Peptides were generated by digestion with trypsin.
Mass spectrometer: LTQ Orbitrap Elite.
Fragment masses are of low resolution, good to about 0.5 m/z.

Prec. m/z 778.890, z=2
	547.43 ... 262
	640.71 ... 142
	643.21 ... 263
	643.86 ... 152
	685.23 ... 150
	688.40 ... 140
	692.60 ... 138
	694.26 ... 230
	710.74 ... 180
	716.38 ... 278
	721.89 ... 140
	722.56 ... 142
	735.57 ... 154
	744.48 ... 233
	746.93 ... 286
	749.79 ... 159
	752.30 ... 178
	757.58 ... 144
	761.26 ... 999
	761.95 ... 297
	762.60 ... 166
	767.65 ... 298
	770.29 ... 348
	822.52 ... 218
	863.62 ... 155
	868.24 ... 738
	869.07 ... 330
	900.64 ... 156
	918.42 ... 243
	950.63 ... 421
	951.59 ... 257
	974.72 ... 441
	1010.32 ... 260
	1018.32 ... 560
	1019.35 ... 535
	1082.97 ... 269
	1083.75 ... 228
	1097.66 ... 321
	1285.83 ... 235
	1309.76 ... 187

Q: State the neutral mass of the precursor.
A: It is 1555.765 Da, since (m/z − 1.00728) × 2 gives that value.

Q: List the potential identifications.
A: ASLSTFQQM[+15.9949]WITK - confident

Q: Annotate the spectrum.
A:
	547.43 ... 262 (y4)
	640.71 ... 142 (?)
	643.21 ... 263 (?)
	643.86 ... 152 (?)
	685.23 ... 150 (?)
	688.40 ... 140 (?)
	692.60 ... 138 (?)
	694.26 ... 230 (?)
	710.74 ... 180 (?)
	716.38 ... 278 (?)
	721.89 ... 140 (?)
	722.56 ... 142 (?)
	735.57 ... 154 (b7)
	744.48 ... 233 (?)
	746.93 ... 286 (?)
	749.79 ... 159 (?)
	752.30 ... 178 (?)
	757.58 ... 144 (?)
	761.26 ... 999 (?)
	761.95 ... 297 (?)
	762.60 ... 166 (?)
	767.65 ... 298 (?)
	770.29 ... 348 (parent-H2O++)
	822.52 ... 218 (y6)
	863.62 ... 155 (b8)
	868.24 ... 738 (?)
	869.07 ... 330 (?)
	900.64 ... 156 (?)
	918.42 ... 243 (?)
	950.63 ... 421 (y7)
	951.59 ... 257 (y7 isotope)
	974.72 ... 441 (?)
	1010.32 ... 260 (?)
	1018.32 ... 560 (?)
	1019.35 ... 535 (?)
	1082.97 ... 269 (?)
	1083.75 ... 228 (?)
	1097.66 ... 321 (y8)
	1285.83 ... 235 (y10)
	1309.76 ... 187 (b11)

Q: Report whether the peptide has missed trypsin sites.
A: No.